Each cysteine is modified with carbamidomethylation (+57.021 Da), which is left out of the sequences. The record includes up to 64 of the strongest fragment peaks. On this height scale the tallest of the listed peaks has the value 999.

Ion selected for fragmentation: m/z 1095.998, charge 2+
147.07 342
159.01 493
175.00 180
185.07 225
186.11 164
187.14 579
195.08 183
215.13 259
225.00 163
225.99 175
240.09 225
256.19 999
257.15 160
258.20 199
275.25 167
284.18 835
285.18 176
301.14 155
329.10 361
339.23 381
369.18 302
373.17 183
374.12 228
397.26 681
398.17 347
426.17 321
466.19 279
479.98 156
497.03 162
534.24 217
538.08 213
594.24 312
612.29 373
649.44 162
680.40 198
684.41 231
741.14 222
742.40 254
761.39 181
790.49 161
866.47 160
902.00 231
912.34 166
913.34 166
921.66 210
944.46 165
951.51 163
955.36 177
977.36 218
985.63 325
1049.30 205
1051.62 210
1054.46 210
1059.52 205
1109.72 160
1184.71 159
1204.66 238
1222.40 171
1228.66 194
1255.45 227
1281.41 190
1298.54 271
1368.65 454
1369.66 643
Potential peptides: {"DVNPWLANES[Phospho]DEEHTVKK": "80%", "DVNPWLANESDEEHT[Phospho]VKK": "15%"}
The site of the modification is ambiguous.
Observed mass: 2189.981 Da
Fragment annotation (best match):
187.14  a2
159.01  immonium W
1368.65  y12-H3PO4
612.29  b5 or y5
329.10  b3
147.07  y1
985.63  y8
426.17  b4
594.24  b5-H2O
215.13  b2
374.12  y3
1054.46  y9-H3PO4
258.20  y2-NH3
1281.41  y10
275.25  y2
649.44  y11-H3PO4^2+
790.49  y13^2+
301.14  a3

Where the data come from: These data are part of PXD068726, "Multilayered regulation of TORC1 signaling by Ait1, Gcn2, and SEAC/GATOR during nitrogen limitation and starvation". The sample was taken from Saccharomyces cerevisiae. Proteolytic enzyme: trypsin. What were the spectra measured on? Orbitrap Fusion Lumos. Fragment masses are of low resolution, good to about 0.5 m/z.